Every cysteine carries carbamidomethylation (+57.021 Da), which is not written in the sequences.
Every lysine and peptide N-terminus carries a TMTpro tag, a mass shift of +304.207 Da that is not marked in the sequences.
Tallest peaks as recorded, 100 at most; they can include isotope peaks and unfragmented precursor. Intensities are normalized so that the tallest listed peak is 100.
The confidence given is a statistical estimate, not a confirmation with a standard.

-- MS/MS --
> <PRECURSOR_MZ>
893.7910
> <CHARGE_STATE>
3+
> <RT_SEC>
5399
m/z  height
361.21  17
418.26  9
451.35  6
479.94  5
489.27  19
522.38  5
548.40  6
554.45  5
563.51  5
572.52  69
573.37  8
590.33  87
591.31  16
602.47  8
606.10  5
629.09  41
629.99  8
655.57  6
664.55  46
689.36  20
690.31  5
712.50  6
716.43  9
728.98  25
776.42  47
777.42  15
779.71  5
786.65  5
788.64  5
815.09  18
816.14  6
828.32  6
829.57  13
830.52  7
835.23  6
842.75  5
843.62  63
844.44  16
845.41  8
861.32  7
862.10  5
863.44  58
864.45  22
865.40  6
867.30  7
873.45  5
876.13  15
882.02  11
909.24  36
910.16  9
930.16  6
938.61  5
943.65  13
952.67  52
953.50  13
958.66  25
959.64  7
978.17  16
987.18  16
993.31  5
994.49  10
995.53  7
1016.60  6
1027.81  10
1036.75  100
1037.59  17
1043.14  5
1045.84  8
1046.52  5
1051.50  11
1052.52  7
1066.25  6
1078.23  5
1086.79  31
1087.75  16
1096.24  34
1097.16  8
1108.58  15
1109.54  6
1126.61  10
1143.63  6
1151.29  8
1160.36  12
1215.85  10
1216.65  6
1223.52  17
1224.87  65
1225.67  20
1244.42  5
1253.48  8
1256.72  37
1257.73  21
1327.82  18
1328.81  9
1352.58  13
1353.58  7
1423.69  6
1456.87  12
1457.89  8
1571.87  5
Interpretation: ILANLEQGLAEDGGMSSVTQEGR (99%)
Elemental formula: C105[13C]7H188N30[15N]2O41S
Calculated mass: 2678.3506 Da
Precursor error: +0.2 ppm
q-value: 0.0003
Taxon: Homo sapiens
Measured neutral mass: 2678.351 Da
Annotation: 361.21: y3, 489.27: y4, 590.33: y5, 689.36: y6, 776.42: y7, 863.44: y8, 994.49: y9, 1051.50: y10, 1108.58: y11, 1223.52: y12, 1352.58: y13, 1423.69: y14, 712.50: y14²⁺, 861.32: y17²⁺, 418.26: b1, 602.47: b3, 716.43: b4, 829.57: b5, 958.66: b6, 1086.79: b7, 1143.63: b8, 572.52: b8²⁺, 1256.72: b9, 629.09: b9²⁺, 1327.82: b10, 664.55: b10²⁺, 1456.87: b11, 728.98: b11²⁺, 1571.87: b12, 786.65: b12²⁺, 815.09: b13²⁺, 843.62: b14²⁺, 909.24: b15²⁺, 952.67: b16²⁺, 1096.24: b19²⁺, 1160.36: b20²⁺, 1224.87: b21²⁺, 1126.61: b8-NH3, 943.65: b16-H2O²⁺, 987.18: b17-H2O²⁺, 1036.75: b18-H2O²⁺, 1215.85: b21-H2O²⁺, 591.31: y5 M+1, 690.31: y6 M+1, 777.42: y7 M+1, 830.52: b5 M+1, 864.45: y8 M+1, 959.64: b6 M+1, 995.53: y9 M+1, 1052.52: y10 M+1, 1087.75: b7 M+1, 1109.54: y11 M+1, 1257.73: b9 M+1, 1328.81: b10 M+1, 1353.58: y13 M+1, 1457.89: b11 M+1

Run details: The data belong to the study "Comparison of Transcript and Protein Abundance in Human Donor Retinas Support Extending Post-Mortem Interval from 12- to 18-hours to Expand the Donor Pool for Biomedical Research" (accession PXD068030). The sample was taken from Homo sapiens. Sample conditions: material: retina (macular punch inferior to fovea); mixed in multiplex: post-mortem interval 12 h and 18 h, 7 donors; fraction: high pH fraction 23% acetonitrile. Digestion enzyme: trypsin. MS instrument: Orbitrap Eclipse | fragmentation: CID. Fragment tolerance: 0.5 m/z.